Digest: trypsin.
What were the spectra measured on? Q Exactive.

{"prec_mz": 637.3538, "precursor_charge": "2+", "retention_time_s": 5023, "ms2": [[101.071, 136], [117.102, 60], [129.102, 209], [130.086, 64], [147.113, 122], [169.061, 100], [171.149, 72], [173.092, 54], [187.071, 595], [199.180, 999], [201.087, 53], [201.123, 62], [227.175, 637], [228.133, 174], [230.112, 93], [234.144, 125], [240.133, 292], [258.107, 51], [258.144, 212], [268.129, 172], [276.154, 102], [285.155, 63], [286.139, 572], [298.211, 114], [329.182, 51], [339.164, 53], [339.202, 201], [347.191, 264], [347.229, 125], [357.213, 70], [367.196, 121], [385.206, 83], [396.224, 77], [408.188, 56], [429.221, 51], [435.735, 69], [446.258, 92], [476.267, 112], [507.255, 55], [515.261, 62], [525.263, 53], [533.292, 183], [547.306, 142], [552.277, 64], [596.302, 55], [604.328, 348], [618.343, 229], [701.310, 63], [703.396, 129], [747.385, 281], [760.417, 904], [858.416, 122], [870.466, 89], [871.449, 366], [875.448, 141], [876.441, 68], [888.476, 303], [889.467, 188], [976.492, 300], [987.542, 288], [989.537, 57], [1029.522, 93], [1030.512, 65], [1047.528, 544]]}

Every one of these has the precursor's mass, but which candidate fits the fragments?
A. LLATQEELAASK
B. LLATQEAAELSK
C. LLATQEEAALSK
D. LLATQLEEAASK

B, LLATQEAAELSK.

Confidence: 99%
Ion assignments:
101.071: immonium Q
129.102: y1-H2O
130.086: y1-NH3
147.113: y1
199.180: a2
227.175: b2
234.144: y2
298.211: b3
347.229: y3
429.221: y8-H2O 2+
476.267: y4
515.261: y10-H2O 2+
547.306: y5
618.343: y6
747.385: y7
858.416: y8-NH3
875.448: y8
976.492: y9
1029.522: y10-H2O
1047.528: y10
Probably co-isolated: EGVVQGVASVAEK/2 at m/z 636.84, with b2 187.071, y2 276.154, b3 286.139, y3 347.191, b4 385.206, y4 446.258, y5 533.292, y6 604.328, y7 703.396, y8 760.417, y9 888.476, y10 987.542